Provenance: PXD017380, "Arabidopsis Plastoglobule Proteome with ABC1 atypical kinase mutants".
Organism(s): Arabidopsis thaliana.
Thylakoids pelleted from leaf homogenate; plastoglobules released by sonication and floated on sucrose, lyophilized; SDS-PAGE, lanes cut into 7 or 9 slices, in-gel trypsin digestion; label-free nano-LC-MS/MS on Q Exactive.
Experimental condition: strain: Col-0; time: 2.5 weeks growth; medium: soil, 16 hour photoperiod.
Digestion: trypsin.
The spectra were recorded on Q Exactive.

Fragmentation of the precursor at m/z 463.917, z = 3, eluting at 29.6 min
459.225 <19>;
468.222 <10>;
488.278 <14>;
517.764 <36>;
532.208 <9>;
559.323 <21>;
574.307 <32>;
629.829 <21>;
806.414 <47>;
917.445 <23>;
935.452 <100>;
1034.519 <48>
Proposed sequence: LEIVEC(pam)DLEKK (prob. 0.35); alternatively something unlisted (prob. 0.65)
Marked peaks:
y7-18^2+: 459.225
y8^2+: 517.764
int EC(pam)DL: 532.208
y9^2+: 574.307
y10-18^2+: 629.829
y6: 806.414
y7-18: 917.445
y7: 935.452
y8: 1034.519